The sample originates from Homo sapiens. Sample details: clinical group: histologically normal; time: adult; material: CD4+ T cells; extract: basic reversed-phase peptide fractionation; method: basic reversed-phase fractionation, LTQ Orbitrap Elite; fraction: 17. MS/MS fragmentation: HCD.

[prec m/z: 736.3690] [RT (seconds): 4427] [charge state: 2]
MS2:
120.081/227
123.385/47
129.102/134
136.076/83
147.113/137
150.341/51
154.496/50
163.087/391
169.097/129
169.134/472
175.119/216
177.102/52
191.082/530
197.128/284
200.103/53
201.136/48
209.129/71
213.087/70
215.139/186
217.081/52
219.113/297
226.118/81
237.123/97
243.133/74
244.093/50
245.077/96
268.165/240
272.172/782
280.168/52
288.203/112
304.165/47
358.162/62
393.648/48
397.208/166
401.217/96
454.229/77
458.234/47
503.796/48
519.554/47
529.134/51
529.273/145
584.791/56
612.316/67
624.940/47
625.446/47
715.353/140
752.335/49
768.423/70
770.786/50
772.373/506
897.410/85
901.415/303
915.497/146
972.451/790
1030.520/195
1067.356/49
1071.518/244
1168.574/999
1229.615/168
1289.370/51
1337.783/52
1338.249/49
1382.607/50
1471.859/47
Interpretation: (carb)-FLPVAEGWAGEPR, high
Modified residues: carbamylation on the N-terminus; Molecular formula: C68H98N18O19; Calculated mass: 1470.7256 Da; Cleavages seen: 12 of 12; From protein: Unconventional myosin-XVIIIa (MYO18A, Q92614); Taxon: Homo sapiens; Neutral mass: 1470.723 Da
Interpreted peaks: y1 +R 175.119, y2 +P 272.172, y4 +GE 458.234, y5 +A 529.273, y6 +W 715.353, y7 +G 772.373, y8 +E 901.415, y9 +A 972.451, y11 +PV 1168.574, y11^2 584.791, b1 +(carb)-F 191.082, b2 +L 304.165, b3 +P 401.217, b10 1071.518, a1 163.087, int. PV-28 169.134, int. PV 197.128, int. PVA 268.165, int. PVAE 397.208, int. PVAEG 454.229, F immonium 120.081